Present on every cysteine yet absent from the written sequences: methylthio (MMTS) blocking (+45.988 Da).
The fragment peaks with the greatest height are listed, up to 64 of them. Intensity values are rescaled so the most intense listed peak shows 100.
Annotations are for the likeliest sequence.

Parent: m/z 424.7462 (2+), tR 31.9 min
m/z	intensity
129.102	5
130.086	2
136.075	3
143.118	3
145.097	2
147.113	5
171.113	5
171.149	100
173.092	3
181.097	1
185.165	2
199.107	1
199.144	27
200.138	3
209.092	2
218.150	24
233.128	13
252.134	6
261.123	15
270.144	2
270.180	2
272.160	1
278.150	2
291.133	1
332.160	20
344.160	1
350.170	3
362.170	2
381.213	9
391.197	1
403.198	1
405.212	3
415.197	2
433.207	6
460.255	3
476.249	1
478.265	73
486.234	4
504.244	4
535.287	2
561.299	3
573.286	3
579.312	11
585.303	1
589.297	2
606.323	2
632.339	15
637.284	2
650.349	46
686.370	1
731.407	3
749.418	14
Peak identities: 147.113 is y1 | 218.150 is y2 | 381.213 is y3 | 478.265 is y4 | 579.312 is y5 | 650.349 is y6 | 749.418 is y7 | 199.144 is b2 | 270.180 is b3 | 129.102 is y1-H2O | 130.086 is y1-NH3 | 200.138 is y2-H2O | 460.255 is y4-H2O | 561.299 is y5-H2O | 632.339 is y6-H2O | 731.407 is y7-H2O | 171.149 is a2 | 143.118 is internal VA-CO | 145.097 is internal AT-CO | 171.113 is internal VA | 173.092 is internal AT | 181.097 is internal TP-H2O | 199.107 is internal TP | 233.128 is internal PY-CO | 252.134 is internal ATP-H2O | 261.123 is internal PY | 270.144 is internal ATP | 272.160 is internal VAT | 332.160 is internal PYA | 344.160 is internal TPY-H2O | 362.170 is internal TPY | 433.207 is internal ATPY | 136.075 is Y immonium
Matches:
1) VVATPYAK 0.99
Molecular formula: C40H65N9O11 | Calculated monoisotopic mass: 847.4804 Da | Explained intensity: 91% | Bonds covered: 7 of 7 | Precursor neutral mass: 847.478 Da | Order taken from the database: none

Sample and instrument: The analysed material came from Marchantia polymorpha. Protease for the digest: trypsin. The instrument in this experiment was Orbitrap Exploris 480; ions were fragmented by HCD.